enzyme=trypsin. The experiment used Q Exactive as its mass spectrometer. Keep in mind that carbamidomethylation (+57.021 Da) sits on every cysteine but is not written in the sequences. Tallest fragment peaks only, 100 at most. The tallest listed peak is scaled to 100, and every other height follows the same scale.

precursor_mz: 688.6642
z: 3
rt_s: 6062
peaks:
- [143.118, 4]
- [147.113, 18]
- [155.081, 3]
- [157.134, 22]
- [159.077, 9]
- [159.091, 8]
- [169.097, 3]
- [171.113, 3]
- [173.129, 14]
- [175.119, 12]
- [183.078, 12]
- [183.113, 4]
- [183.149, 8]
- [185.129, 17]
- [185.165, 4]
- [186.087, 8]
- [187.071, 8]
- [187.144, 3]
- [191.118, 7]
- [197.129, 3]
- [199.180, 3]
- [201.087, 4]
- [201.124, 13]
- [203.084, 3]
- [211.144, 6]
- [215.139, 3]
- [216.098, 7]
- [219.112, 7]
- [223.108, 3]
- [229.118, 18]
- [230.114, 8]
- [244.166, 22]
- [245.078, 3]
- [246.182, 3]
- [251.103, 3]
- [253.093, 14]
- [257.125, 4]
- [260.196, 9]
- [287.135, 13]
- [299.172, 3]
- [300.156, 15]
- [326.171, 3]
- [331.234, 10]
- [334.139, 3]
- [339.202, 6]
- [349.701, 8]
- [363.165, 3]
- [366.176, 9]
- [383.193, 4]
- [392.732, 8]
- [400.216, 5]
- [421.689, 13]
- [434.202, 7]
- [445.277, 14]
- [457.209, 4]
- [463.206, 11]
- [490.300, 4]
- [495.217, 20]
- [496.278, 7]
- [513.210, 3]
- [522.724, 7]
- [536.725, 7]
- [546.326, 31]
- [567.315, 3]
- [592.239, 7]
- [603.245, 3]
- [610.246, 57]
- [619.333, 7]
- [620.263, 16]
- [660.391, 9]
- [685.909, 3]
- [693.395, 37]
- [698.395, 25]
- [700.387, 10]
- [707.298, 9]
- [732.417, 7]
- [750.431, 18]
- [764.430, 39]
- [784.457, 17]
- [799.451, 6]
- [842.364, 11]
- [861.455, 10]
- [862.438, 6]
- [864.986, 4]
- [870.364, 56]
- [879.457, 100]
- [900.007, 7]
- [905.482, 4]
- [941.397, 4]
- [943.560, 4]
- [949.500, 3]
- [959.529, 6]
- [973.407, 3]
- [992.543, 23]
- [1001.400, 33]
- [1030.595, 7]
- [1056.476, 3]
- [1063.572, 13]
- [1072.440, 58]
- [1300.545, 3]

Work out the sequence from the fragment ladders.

Given a precursor m/z of 688.6642 and a charge of 3+, the neutral mass equals 2062.971 Da.

y ions read from the C-terminal end; the starting point is water plus a proton (19.018):
y1 147.113: +128.095 = K
y2 260.196: +113.083 = L/I
y3 331.234: +71.038 = A
y4 445.277: +114.043 = N
y5 546.326: +101.049 = T
y6 693.395: +147.069 = F
y7 764.430: +71.035 = A
y8 879.457: +115.027 = D
y9 992.543: +113.086 = L/I
y10 1063.572: +71.029 = A
Gap between the last y ion and the whole peptide (MH+): 1000.41 = a gap of unknown composition

b ions read from the N-terminal end; the starting point is a proton (1.007):
b2 245.078: +244.071 = a mass that would fit D + E, or M(+15.99) + P
b4 495.217: +250.139 = a mass that would fit H + L/I
b5 610.246: +115.029 = D
b6 707.298: +97.052 = P
b7 870.364: +163.066 = Y
b8 1001.400: +131.036 = M
b9 1072.440: +71.040 = A
b11 1300.545: +228.105 = a mass that would fit D + L/I, or E + V, or M + P, or N + N

Result: [gap 244.071][gap 250.139]DPYMALDAFTNALK, incomplete where a mass is shown. Each L may be isoleucine.

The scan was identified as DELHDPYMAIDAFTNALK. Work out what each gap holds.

244.071: DE, 244.070 by calculation
250.139: LH, 250.143 by calculation
Total: 2062.967 Da calculated, 2062.971 Da from the precursor.

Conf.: 0.99
Peak annotations: 147.113 y1 | 157.134 internal AI-CO | 159.077 internal DA-CO | 185.129 internal AI | 186.087 internal NA | 187.071 internal DA | 191.118 internal AF-CO | 201.124 internal ID-CO | 203.084 internal MA | 216.098 internal TN | 219.112 internal AF | 229.118 internal ID | 245.078 b2 | 253.093 internal HD | 260.196 y2 | 287.135 internal TNA | 299.172 internal NAL | 300.156 internal AID | 331.234 y3 | 334.139 internal DAF | 363.165 internal FTN | 366.176 internal LHD | 400.216 internal TNAL | 434.202 internal AFTN | 445.277 y4 | 495.217 b4 | 513.210 internal HDPY | 536.725 b9²⁺ | 546.326 y5 | 592.239 b5-H2O | 610.246 b5 | 693.395 y6 | 707.298 b6 | 764.430 y7 | 842.364 a7 | 861.455 y8-H2O | 862.438 y8-NH3 | 870.364 b7 | 879.457 y8 | 973.407 a8 | 992.543 y9 | 1001.400 b8 | 1063.572 y10 | 1072.440 b9 | 1300.545 b11